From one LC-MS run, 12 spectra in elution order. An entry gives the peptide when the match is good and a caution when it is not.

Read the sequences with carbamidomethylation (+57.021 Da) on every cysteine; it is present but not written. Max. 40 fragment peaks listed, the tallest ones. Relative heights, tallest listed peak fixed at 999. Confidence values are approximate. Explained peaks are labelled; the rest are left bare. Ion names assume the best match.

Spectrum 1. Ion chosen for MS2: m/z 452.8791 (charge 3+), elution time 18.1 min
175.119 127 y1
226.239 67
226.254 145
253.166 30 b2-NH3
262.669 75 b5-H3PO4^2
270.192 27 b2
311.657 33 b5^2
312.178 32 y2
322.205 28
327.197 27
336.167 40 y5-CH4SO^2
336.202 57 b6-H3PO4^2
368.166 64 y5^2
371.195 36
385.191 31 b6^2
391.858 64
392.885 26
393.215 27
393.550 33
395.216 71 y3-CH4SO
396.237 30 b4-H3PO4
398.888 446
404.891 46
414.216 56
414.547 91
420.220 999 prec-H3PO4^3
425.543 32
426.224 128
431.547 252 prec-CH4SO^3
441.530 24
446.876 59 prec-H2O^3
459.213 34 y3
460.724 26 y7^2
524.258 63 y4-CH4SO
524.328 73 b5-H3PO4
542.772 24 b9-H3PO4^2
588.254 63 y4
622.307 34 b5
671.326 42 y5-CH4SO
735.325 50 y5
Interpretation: IRS(ph)GKFEM(ox)HR
Conf.: 99%
Share of listed intensity explained: 65%; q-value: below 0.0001; Species: Arabidopsis thaliana; Measured neutral mass: 1355.615 Da

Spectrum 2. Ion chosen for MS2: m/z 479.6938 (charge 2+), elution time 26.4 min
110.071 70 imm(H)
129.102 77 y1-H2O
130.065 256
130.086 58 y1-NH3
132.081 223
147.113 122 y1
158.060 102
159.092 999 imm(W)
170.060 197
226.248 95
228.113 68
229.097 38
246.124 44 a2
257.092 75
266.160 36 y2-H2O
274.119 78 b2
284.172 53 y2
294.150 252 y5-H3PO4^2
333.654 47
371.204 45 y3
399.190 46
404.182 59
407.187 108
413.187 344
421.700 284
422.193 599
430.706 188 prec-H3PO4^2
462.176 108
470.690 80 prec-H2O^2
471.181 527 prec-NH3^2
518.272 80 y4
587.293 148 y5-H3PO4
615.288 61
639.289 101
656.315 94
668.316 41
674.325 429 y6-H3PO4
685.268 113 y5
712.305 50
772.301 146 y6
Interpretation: WSS(ph)FSHK
Conf.: 99%
Share of listed intensity explained: 54%; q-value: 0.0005; Measured neutral mass: 957.373 Da

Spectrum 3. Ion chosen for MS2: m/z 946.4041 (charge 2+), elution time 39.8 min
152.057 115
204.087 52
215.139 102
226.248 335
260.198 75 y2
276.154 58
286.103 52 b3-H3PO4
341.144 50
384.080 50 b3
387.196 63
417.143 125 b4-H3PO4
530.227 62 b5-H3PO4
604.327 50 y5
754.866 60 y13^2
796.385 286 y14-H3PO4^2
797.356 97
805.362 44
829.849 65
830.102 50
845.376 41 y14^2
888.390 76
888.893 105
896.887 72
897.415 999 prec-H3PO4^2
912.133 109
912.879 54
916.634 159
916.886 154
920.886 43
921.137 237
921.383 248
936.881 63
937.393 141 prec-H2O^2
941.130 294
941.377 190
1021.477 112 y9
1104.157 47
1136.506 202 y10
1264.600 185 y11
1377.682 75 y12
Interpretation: SDT(ph)MIKDSSNESQEIK
Conf.: 95%
Alternatives: S(ph)DTMIKDSSNESQEIK - 5%
Share of listed intensity explained: 47%; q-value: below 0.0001; Species: Arabidopsis thaliana; Measured neutral mass: 1890.794 Da

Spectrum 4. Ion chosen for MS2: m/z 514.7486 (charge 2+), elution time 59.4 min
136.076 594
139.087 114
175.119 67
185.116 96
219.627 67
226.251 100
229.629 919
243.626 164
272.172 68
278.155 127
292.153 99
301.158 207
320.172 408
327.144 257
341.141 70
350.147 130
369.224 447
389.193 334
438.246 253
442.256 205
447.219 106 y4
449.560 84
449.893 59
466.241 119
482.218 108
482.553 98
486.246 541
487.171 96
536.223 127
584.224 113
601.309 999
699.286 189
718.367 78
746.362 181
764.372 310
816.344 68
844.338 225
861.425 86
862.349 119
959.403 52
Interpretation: (pyro)-QLEDIADNK
Conf.: 60%
Alternatives: anything else - 40%
Measured neutral mass: 1027.483 Da

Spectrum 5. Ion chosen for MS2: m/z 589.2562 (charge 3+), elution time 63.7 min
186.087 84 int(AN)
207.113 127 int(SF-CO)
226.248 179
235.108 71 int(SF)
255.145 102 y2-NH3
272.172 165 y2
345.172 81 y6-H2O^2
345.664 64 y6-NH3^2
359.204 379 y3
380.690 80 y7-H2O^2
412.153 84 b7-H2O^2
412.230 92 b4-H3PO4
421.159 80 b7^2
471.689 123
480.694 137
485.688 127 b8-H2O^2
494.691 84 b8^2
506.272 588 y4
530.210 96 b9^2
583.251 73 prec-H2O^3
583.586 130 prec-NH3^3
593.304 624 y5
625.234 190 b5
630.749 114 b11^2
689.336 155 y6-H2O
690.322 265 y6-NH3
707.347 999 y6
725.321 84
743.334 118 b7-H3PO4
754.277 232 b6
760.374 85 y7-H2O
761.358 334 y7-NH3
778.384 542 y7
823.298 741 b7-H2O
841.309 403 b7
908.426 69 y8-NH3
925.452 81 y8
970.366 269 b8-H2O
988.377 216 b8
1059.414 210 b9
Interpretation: SRS(ph)VDESFANSFSPR
Conf.: 85%
Alternatives: S(ph)RSVDESFANSFSPR - 10%
Share of listed intensity explained: 94%; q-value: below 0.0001; Measured neutral mass: 1764.747 Da

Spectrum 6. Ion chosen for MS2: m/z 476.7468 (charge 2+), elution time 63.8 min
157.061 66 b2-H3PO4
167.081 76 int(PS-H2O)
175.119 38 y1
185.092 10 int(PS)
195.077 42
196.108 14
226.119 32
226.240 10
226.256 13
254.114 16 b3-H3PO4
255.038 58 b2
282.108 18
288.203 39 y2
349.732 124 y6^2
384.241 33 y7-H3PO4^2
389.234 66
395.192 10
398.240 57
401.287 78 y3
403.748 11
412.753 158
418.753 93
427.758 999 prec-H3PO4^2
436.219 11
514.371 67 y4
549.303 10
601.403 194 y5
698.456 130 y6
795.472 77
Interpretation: SS(ph)PSLLLR
Conf.: 95%
Share of listed intensity explained: 76%; Species: Arabidopsis thaliana; Measured neutral mass: 951.479 Da

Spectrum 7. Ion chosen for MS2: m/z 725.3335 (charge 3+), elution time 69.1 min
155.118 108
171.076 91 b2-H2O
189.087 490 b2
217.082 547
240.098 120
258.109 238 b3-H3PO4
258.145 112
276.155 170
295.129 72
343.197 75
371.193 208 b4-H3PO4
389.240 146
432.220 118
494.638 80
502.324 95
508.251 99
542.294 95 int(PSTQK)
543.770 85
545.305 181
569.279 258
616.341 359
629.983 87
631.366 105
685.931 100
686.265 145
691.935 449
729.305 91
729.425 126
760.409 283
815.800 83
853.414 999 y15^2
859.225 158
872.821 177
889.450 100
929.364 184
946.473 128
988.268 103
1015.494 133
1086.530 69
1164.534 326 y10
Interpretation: TSS(ph)IPSTQKPSPVEDSFMR
Conf.: 35%
Alternatives: TS(ph)SIPSTQKPSPVEDSFMR - 15%; T(ph)SSIPSTQKPSPVEDSFMR - 5%; anything else - 45%
Measured neutral mass: 2172.979 Da

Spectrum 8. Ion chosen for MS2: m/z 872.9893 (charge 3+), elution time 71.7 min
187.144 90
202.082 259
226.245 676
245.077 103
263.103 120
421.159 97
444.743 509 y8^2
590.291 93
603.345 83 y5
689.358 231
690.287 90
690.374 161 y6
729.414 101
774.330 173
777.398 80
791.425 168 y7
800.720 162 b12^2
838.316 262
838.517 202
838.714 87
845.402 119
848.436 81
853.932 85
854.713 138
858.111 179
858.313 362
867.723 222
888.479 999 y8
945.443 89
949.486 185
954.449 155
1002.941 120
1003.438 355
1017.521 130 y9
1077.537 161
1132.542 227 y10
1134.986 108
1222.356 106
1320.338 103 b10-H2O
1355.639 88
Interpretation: EES(ph)RDS(ph)DDDEFDEPTSDTLVR
Conf.: 90%
Share of listed intensity explained: 33%; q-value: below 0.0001; Measured neutral mass: 2615.946 Da

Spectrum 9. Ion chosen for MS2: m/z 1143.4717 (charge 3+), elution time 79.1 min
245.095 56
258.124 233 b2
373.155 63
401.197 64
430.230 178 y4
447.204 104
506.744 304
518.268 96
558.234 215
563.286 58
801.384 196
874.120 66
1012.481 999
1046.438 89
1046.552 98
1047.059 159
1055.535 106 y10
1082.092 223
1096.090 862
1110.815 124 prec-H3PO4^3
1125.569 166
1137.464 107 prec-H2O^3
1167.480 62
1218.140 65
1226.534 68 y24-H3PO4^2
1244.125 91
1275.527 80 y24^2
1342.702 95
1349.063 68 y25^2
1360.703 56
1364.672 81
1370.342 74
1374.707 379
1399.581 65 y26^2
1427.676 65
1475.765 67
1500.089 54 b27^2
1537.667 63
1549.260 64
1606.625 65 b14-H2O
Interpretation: AWEEDTFSELEGDDHTAGSES(ph)PKAEAEPDAK
Conf.: 65%
Alternatives: AWEEDTFSELEGDDHTAGS(ph)ESPKAEAEPDAK - 15%; AWEEDTFSELEGDDHT(ph)AGSESPKAEAEPDAK - 5%; anything else - 15%
Measured neutral mass: 3427.393 Da

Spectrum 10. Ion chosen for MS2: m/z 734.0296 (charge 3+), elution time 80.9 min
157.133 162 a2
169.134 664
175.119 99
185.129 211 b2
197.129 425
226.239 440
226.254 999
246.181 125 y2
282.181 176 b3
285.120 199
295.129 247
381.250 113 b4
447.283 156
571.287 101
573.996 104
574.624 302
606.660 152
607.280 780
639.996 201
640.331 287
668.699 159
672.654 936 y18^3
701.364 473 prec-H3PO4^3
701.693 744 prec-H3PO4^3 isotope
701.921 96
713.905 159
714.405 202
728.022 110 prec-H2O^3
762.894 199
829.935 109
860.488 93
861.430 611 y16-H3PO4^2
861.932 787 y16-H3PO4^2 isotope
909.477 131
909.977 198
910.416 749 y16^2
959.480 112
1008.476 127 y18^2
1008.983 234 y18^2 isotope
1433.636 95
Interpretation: LAPVPDM(ox)EGIS(ph)PQHVSTVVK
Conf.: 35%
Alternatives: LAPVPDM(ox)EGISPQHVS(ph)TVVK - 20%; LAPVPDM(ox)EGISPQHVST(ph)VVK - 5%; anything else - 40%
Measured neutral mass: 2199.067 Da

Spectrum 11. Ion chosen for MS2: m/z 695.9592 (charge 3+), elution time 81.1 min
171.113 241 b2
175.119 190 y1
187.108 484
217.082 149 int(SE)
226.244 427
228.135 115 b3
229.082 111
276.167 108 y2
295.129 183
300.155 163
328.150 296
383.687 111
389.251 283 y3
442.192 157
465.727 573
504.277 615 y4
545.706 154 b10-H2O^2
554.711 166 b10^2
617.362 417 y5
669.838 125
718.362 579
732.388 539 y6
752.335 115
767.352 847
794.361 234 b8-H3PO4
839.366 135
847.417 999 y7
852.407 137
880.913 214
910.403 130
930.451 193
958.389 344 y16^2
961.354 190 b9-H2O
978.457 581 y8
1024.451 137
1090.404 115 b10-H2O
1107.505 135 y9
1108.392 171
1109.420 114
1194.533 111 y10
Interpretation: AVGSHCS(ph)LSEMDDLDLTR
Conf.: 65%
Alternatives: AVGS(ph)HCSLSEMDDLDLTR - 30%
Species: Arabidopsis thaliana; Measured neutral mass: 2084.856 Da

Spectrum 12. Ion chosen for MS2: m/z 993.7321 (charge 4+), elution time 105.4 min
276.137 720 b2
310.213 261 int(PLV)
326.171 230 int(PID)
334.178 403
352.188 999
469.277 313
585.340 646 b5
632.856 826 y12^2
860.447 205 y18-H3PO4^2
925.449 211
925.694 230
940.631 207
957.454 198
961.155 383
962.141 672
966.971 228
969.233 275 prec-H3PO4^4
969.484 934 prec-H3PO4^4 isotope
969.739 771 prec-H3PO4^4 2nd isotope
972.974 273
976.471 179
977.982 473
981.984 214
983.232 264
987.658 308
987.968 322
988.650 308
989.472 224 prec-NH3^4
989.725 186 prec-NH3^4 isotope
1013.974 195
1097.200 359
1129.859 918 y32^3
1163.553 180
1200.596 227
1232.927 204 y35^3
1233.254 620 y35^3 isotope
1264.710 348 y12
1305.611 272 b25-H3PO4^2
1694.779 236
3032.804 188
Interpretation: M(ox)KPLVPIDYSTEEQEAVAHGGSGNT(ph)PPHLALAAEFAK
Conf.: 25%
Alternatives: M(ox)KPLVPIDYSTEEQEAVAHGGS(ph)GNTPPHLALAAEFAK - 25%; anything else - 50%
Measured neutral mass: 3970.899 Da

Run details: The sample derives from Arabidopsis thaliana. Sample details: strain: Col-0; genotype: wild type; material: root; treatment: abscisic acid (ABA); dose: 50 µM; time: 0 min; extract: phosphopeptide enrichment (HAMMOC). The enzyme used for digestion was trypsin. The spectra come from Q Exactive, and fragmentation was by HCD.